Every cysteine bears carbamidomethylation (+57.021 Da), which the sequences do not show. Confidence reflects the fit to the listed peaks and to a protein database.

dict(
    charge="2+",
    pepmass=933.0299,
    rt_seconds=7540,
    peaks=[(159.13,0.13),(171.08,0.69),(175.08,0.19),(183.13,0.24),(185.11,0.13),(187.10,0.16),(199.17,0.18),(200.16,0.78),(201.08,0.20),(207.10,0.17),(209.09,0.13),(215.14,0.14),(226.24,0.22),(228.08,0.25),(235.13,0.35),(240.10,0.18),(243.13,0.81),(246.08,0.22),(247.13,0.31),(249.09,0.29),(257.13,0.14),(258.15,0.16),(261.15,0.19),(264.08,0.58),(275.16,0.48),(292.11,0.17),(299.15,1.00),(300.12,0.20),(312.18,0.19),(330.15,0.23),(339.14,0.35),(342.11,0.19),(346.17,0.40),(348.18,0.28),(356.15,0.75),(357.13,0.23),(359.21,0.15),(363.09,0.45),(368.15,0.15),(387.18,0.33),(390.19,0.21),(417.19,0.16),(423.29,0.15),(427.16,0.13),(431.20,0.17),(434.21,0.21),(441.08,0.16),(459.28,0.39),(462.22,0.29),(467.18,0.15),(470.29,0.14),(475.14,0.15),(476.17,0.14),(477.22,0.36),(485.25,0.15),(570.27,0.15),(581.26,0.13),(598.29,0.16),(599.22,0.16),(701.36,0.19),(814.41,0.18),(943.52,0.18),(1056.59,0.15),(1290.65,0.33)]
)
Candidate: VAQYISFLELNQIAKK, very strong
Elemental formula: C87H141N21O24; Theoretical neutral mass: 1864.0458 Da; Precursor error: -0.3 ppm; Protein match: Uncharacterized protein YggE (yggE, P0ADS7); Residues: 69-84; Taxon: Escherichia coli; Precursor neutral mass: 1864.045 Da; Order taken from the database: V1-A2, S6-F7, N11-Q12
Marked peaks: 275.16 is y2 +KK | 346.17 is y3 +A | 459.28 is y4 +I | 701.36 is y6 +NQ | 814.41 is y7 +L | 943.52 is y8 +E | 1056.59 is y9 +L | 1290.65 is y11 +SF | 171.08 is b2 +VA | 299.15 is b3 +Q | 462.22 is b4 +Y | 257.13 is y2-H2O | 258.15 is y2-NH3 | 434.21 is a4

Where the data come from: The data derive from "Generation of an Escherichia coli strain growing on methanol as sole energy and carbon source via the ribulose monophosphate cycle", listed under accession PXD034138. The sample under study is from Escherichia coli. The sample: material: cells. Digestion was done with trypsin. These spectra were measured on Orbitrap Fusion Lumos. MS2 resolution: low (0.5 m/z tolerance).